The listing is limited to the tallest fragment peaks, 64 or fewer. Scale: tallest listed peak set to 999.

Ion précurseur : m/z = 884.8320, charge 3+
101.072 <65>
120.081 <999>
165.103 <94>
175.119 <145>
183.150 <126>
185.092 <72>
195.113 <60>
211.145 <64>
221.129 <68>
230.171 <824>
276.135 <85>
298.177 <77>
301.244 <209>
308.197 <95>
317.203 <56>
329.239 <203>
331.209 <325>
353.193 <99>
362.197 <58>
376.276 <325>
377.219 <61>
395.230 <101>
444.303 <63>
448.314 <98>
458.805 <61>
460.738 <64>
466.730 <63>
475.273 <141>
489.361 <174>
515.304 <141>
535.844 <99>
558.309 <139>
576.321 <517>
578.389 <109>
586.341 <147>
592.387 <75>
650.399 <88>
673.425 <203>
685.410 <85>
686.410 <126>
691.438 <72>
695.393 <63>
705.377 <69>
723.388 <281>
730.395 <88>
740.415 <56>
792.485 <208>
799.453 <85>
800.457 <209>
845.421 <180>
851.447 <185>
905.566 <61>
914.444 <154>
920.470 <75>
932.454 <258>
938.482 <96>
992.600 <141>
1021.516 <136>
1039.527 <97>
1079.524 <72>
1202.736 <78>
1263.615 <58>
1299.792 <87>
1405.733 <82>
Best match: [TMT6plex]-VFM[Oxidation]K[TMT6plex]PGLPTTFATLDIDGVR 0.60
Neutral mass: 2651.474 Da
Peak identities: immonium F (120.081), whole tag (230.171), y3 (331.209), a1 (301.244), b1 (329.239), y1 (175.119), a2 (448.314), y13 (1405.733)

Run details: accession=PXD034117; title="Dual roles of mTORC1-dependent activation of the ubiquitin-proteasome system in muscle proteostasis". The sample originates from Mus musculus. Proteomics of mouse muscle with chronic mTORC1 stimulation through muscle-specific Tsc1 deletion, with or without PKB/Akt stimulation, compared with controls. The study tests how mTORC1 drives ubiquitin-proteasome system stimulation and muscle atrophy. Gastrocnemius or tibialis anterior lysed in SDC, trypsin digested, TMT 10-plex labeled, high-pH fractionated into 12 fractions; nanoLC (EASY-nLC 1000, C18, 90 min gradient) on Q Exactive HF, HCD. Experimental condition: material: skeletal muscle. Digested with trypsin. The experiment used Q Exactive HF as its mass spectrometer.